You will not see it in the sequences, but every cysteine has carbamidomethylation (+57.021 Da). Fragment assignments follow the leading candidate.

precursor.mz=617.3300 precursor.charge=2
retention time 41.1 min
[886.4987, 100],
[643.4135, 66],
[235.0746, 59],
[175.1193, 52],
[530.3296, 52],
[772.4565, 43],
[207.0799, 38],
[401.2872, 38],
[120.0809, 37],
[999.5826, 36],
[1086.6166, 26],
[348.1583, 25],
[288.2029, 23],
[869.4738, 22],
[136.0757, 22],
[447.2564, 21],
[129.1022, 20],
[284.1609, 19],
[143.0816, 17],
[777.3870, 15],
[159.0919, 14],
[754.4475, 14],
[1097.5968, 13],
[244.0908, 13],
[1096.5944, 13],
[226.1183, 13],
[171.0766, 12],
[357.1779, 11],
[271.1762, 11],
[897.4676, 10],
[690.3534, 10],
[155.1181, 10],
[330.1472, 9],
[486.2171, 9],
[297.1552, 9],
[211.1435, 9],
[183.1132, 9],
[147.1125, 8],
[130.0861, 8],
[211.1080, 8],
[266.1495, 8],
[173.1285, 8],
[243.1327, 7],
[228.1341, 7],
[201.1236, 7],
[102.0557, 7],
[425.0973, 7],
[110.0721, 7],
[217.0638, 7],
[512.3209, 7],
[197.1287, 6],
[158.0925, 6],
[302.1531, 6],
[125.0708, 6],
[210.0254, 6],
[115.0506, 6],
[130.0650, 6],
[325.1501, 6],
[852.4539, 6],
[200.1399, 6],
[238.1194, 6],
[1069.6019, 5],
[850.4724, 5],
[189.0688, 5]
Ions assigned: y7 = 886.4987, y5 = 643.4135, b2 = 235.0746, y1 = 175.1193, y4 = 530.3296, y6 = 772.4565, a2 = 207.0799, y3 = 401.2872, y8 = 999.5826, y9 = 1086.6166, b3 = 348.1583, y2 = 288.2029, y7-NH3 = 869.4738, b3-CH4SO = 284.1609, y6-H2O = 754.4475, int. NE = 244.0908, b2-CH4SO = 171.0766, int. LNE = 357.1779, y2-NH3 = 271.1762, b3-H2O = 330.1472, int. NELE = 486.2171, int. SL-H2O = 183.1132, int. SL-CO = 173.1285, int. EL = 243.1327, int. LN = 228.1341, int. SL = 201.1236, Imm-E = 102.0557, b2-H2O = 217.0638, y4-H2O = 512.3209, y1-NH3 = 158.0925, int. LN-CO = 200.1399
Potential peptides:
* M(+15.99)SLNELEILR 99%
Modifications: oxidation on M1 | Calculated mass: 1232.6435 Da | Bonds covered: 9 of 9 | Source protein: Coiled-coil domain-containing protein 146 (CCDC146, Q8IYE0) | Species: Homo sapiens | Order not shown by the fragments: none

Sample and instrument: Taxonomy: Homo sapiens. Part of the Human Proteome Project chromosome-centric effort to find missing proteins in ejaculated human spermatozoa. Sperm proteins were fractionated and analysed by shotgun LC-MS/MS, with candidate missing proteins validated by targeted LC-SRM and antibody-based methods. Sample details: material: ejaculated spermatozoa. The peptides result from digestion with trypsin. Spectra were acquired by HCD fragmentation.